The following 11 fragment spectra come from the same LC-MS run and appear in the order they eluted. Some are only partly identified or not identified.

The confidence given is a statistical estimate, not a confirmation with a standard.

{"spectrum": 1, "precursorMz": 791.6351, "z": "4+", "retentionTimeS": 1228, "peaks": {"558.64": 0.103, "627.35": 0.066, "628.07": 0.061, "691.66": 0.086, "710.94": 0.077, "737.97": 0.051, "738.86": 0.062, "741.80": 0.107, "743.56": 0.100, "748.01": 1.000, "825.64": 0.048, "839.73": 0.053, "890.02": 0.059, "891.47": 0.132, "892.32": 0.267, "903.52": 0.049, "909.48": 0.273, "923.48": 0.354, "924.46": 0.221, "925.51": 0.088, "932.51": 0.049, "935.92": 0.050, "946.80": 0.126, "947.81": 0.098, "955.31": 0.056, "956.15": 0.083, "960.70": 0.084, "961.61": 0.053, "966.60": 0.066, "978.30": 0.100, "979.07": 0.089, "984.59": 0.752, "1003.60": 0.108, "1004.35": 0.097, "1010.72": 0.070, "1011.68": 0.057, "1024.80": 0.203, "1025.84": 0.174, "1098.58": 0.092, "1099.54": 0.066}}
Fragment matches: 743.56 = y15++, 891.47 = y18++, 923.48 = b9+, 627.35 = b12++, 691.66 = b13++, 839.73 = b16++, 960.70 = b19++, 1098.58 = y11-NH3+, 1024.80 = b20++ or y20-H2O++, 924.46 = b9+ iso1, 1099.54 = y11-NH3+ iso1
Candidate peptides:
1) GRPQGPSQDSSRQPQAGQGQPSQSGSGRSPR as its M+1 isotope [probable]

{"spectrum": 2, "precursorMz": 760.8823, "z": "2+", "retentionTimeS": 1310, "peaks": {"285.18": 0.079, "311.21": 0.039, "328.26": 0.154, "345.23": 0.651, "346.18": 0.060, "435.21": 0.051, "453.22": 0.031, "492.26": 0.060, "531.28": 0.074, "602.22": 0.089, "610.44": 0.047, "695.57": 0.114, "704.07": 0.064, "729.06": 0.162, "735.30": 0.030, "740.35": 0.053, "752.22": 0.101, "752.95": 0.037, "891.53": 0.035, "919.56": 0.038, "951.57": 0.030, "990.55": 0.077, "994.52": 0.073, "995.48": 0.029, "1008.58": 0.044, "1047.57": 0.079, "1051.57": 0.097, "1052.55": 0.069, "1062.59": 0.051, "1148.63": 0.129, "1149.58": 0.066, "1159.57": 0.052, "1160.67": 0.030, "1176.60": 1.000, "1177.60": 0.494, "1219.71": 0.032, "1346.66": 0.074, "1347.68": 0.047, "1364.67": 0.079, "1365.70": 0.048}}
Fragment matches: 345.23 = y3+, 531.28 = y5+, 602.22 = y6+, 704.07 = y15++, 285.18 = b4+, 453.22 = b6+, 919.56 = b11+, 990.55 = b12+, 1047.57 = b13+, 1176.60 = b14+, 1346.66 = b16+, 328.26 = y3-NH3+, 740.35 = y8-H2O+, 994.52 = y10-NH3+, 1051.57 = y11-NH3+, 1219.71 = y13-NH3+, 435.21 = b6-H2O+, 492.26 = b7-H2O+, 1159.57 = b14-NH3+, 891.53 = a11+, 1148.63 = a14+, 752.22 = prec-H2O++, 995.48 = y10-NH3+ iso1, 1052.55 = y11-NH3+ iso1, 1160.67 = b14-NH3+ iso1, 1177.60 = b14+ iso1, 1347.68 = b16+ iso1
Candidate peptides:
1) GGP(ox)GPAGPRGVAGEP(ox)GR [favoured]

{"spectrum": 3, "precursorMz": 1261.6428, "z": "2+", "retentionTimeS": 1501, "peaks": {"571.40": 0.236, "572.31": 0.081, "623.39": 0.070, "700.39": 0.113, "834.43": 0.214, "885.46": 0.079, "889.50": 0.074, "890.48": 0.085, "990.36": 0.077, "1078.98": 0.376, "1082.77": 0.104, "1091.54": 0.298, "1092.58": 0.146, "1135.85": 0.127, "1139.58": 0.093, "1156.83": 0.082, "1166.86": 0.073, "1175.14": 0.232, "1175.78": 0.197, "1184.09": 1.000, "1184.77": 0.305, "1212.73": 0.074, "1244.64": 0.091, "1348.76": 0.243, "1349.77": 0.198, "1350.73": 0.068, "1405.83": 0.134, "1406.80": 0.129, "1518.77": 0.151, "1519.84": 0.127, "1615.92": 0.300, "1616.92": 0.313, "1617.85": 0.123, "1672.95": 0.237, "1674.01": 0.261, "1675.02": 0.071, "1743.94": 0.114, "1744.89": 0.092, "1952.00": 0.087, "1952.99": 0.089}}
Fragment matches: 571.40 = y6+, 700.39 = y7+, 885.46 = y9+, 1348.76 = y14+, 1405.83 = y15+, 1518.77 = y16+, 1615.92 = y17+, 1672.95 = y18+, 1743.94 = y19+, 1078.98 = y24++, 1184.09 = y26++, 1952.00 = b22+, 889.50 = b11-H2O+, 890.48 = b11-NH3+, 572.31 = y6+ iso1, 1349.77 = y14+ iso1, 1406.80 = y15+ iso1, 1519.84 = y16+ iso1, 1616.92 = y17+ iso1, 1674.01 = y18+ iso1, 1744.89 = y19+ iso1, 1952.99 = b22+ iso1
Candidate peptides:
1) VGPP(ox)GPSGNAGPP(ox)GPP(ox)GPVGKEGGKGPR [outside chance]

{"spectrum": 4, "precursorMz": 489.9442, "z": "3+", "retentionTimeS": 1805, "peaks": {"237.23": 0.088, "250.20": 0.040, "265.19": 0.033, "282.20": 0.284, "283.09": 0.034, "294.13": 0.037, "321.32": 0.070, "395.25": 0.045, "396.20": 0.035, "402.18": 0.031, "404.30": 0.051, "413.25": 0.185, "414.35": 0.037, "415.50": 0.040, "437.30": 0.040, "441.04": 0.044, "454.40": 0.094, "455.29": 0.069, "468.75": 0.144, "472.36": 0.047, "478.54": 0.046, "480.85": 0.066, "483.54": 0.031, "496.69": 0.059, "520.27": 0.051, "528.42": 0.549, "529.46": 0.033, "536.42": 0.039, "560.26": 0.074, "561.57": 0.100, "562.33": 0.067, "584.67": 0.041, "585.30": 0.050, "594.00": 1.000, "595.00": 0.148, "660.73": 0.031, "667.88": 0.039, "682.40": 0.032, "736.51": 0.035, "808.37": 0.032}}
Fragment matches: 250.20 = y2+, 321.32 = y3+, 682.40 = y6+, 528.42 = y9++, 594.00 = y10++, 282.20 = b2+, 413.25 = b3+, 437.30 = y4-H2O+, 265.19 = b2-NH3+, 395.25 = b3-H2O+, 414.35 = b3+ iso1
Candidate peptides:
1) FK(+6)MPEM(ox)NIK(+6)APK(+6) [probable]
2) FK(+6)MP(ox)EMNIK(+6)APK(+6) [outside chance]
Precursor error: -1.1 ppm

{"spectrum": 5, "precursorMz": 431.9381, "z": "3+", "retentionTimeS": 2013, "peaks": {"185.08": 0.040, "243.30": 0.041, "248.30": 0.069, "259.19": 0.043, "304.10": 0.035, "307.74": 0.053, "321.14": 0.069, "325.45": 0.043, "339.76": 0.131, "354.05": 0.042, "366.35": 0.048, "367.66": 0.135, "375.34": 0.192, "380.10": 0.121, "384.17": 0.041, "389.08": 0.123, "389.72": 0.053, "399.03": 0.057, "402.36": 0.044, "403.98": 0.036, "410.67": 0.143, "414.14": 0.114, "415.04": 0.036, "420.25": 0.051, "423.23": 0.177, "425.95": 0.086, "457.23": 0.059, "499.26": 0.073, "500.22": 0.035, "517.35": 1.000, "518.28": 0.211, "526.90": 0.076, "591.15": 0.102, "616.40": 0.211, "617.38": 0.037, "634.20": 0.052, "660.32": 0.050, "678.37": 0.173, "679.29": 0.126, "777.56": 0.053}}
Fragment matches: 420.25 = y4+, 517.35 = y5+, 259.19 = y5++, 616.40 = y6+, 591.15 = y11++, 678.37 = b6+, 339.76 = b6++, 777.56 = b7+, 389.08 = b7++, 402.36 = y4-H2O+, 425.95 = prec-H2O+++, 518.28 = y5+ iso1, 617.38 = y6+ iso1
Candidate peptides:
1) LK(+6)SVP(ox)MVPPGIK(+6) [uncertain]
2) LK(+6)SVPM(ox)VPPGIK(+6) [uncertain]

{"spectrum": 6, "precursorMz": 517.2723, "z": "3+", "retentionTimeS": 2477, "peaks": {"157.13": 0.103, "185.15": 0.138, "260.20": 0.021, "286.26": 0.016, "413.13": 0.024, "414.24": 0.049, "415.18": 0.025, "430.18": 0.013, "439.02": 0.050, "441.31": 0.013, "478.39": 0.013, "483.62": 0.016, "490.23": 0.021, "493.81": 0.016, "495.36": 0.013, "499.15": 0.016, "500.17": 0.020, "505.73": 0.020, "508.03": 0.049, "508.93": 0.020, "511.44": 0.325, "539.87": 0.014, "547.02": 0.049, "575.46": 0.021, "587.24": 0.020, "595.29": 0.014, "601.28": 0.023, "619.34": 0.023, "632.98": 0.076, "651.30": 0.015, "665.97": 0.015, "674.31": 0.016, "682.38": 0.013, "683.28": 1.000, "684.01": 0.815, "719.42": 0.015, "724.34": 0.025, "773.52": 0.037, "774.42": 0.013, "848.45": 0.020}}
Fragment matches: 439.02 = y7++, 575.46 = y10++, 683.28 = y12++, 185.15 = b2+, 157.13 = a2+
Candidate peptides:
1) AITDAAMM(ox)AEELK(+6)K(+6) [favoured]
2) AITDAAM(ox)MAEELK(+6)K(+6) [outside chance]

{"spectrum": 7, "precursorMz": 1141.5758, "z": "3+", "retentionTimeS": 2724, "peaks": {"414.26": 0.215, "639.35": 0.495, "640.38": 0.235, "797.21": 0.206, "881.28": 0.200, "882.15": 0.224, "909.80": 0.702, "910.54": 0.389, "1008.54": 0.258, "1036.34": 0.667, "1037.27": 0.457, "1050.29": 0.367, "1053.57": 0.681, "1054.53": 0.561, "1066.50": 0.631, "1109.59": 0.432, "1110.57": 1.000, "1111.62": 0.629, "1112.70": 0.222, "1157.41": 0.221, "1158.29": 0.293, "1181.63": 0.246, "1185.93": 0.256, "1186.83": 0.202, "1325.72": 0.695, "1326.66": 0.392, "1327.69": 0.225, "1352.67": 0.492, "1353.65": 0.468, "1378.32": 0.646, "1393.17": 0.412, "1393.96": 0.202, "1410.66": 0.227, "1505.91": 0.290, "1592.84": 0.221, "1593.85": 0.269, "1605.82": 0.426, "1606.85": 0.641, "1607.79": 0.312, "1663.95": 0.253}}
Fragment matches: no ion series assigned
Candidate peptides: no peptide assigned

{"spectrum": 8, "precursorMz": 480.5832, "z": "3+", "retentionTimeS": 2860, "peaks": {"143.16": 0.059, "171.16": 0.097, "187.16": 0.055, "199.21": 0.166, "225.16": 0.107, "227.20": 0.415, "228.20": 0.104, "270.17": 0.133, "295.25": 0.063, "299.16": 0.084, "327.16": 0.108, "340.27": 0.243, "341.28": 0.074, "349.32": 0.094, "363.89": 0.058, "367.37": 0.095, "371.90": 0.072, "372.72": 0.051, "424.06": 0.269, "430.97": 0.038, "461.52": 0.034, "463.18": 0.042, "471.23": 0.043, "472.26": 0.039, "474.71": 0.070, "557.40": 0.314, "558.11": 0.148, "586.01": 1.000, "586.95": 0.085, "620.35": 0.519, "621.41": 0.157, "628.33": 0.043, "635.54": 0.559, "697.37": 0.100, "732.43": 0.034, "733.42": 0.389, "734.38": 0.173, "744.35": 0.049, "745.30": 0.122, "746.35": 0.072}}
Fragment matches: 557.40 = y11++, 586.01 = y12++, 635.54 = y13++, 171.16 = b2+, 270.17 = b3+, 327.16 = b4+, 143.16 = a2+, 299.16 = a4+, 474.71 = prec-H2O+++
Candidate peptides:
1) GLVGPP(ox)GSRGNP(ox)GSR [outside chance]
2) GLVGP(ox)P(ox)GSRGNPGSR [outside chance]

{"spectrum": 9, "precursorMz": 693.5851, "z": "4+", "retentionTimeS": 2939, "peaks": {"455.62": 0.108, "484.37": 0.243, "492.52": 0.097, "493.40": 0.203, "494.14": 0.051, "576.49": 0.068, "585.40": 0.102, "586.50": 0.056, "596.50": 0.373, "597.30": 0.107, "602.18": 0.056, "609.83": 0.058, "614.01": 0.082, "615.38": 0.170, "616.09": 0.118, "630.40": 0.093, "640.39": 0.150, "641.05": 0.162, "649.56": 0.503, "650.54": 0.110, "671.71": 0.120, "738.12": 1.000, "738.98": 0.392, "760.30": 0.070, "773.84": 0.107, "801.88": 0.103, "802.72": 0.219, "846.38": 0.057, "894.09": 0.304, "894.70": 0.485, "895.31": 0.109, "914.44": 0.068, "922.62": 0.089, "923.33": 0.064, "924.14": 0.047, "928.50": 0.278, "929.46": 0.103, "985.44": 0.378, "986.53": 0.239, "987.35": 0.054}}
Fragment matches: 738.12 = y16++, 492.52 = y16+++, 801.88 = y18++, 894.09 = y20++, 596.50 = y20+++, 922.62 = y21++, 671.71 = y23+++, 602.18 = b6+, 760.30 = b8+, 928.50 = b10+, 985.44 = b11+, 493.40 = b11++, 585.40 = b13++, 614.01 = b14++, 649.56 = b15++, 640.39 = b15-H2O++, 773.84 = y17++ or b18-H2O++, 929.46 = b10+ iso1, 986.53 = b11+ iso1
Candidate peptides:
1) SGDRGETGPAGPSGAP(ox)GPAGARGAP(ox)GPQGPR [outside chance]
2) SGDRGETGPAGPSGAP(ox)GP(ox)AGARGAPGPQGPR [outside chance]

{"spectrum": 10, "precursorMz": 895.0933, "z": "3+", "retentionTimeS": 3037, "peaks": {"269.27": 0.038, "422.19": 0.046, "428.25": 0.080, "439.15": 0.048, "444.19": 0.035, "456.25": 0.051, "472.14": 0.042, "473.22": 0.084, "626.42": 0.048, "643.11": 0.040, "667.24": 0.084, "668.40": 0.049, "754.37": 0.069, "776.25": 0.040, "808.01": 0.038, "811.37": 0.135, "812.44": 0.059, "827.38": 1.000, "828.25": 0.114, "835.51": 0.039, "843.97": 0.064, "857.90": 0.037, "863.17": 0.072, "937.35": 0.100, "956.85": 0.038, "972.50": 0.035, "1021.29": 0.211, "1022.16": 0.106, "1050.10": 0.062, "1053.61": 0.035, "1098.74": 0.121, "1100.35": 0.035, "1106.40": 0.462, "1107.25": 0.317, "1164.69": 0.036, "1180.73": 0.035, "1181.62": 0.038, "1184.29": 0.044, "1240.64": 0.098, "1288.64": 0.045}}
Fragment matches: 667.24 = y7+, 754.37 = y8+, 811.37 = y9+, 1180.73 = y13+, 843.97 = y19++, 972.50 = y22++, 1021.29 = y23++, 1106.40 = y25++, 827.38 = y28+++, 473.22 = b5+, 937.35 = b21++, 456.25 = b5-NH3+, 812.44 = y9+ iso1
Candidate peptides:
1) GFPGNP(ox)GPP(ox)GSP(ox)GAAGHQGAIGSP(ox)GPAGPR [outside chance]

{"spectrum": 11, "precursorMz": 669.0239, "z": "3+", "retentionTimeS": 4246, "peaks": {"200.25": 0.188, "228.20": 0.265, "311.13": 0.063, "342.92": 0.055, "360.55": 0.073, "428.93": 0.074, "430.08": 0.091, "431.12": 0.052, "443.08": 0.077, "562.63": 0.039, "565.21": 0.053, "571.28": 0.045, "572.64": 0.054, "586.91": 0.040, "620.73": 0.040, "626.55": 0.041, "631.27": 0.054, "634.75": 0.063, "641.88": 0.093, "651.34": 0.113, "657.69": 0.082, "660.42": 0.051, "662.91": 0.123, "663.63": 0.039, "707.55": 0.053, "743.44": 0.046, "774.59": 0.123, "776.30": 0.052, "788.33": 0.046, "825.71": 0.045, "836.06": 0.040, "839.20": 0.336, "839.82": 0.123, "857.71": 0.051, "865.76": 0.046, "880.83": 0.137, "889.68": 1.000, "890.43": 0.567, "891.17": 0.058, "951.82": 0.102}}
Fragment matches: 774.59 = y14++, 839.20 = y15++, 889.68 = y16++, 228.20 = b2+, 311.13 = b3-H2O+, 788.33 = b7-NH3+, 200.25 = a2+, 430.08 = a4+, 880.83 = y16-H2O++ or y16-NH3++
Candidate peptides:
1) NLTEEM(ox)AGLDETIAK(+6)LTK(+6) [probable]
Precursor error: +0.5 ppm

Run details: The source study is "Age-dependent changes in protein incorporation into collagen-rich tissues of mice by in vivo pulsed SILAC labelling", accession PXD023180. The origin of the sample is Mus musculus. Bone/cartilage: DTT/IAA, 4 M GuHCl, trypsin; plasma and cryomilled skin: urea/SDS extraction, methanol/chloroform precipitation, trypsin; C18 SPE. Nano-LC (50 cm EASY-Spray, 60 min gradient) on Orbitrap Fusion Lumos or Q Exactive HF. Recorded for this sample: treatment: pulsed SILAC heavy lysine diet. Enzyme: trypsin. Frag. method: CID. MS2 resolution: low (0.5 m/z tolerance).